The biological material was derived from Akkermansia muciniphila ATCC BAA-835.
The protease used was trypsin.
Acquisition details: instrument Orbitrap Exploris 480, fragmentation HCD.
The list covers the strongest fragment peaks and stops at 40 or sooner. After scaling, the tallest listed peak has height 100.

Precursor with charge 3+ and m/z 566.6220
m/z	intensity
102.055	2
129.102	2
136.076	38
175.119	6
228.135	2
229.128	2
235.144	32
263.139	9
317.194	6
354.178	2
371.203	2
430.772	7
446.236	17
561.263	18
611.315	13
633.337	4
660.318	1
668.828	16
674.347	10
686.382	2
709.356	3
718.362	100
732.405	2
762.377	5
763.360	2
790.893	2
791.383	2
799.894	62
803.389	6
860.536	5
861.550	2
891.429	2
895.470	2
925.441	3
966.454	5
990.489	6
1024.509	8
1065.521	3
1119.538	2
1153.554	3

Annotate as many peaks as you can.
175.119: y1; 317.194: y3; 446.236: y4; 561.263: y5; 674.347: y6; 803.389: y7; 966.454: y8; 1065.521: y9; 611.315: y10^2; 668.828: y11^2; 718.362: y12^2; 799.894: y13^2; 263.139: b2; 633.337: b5; 732.405: b6; 895.470: b7; 1024.509: b8; 762.377: b13^2; 229.128: y2-17; 660.318: y11-17^2; 709.356: y12-18^2; 790.893: y13-18^2; 791.383: y13-17^2; 235.144: a2; 371.203: int. VDR; 102.055: imm. E; 136.076: imm. Y

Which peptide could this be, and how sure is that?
{"VYVDRVYEIDEAAR": 0.99}

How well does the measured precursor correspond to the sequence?
Taking 566.6213 as the calculated m/z, the error equals +1.2 ppm.

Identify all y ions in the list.
y1, y3, y4, y5, y6, y7, y8, y9, y10, y11, y12 and y13.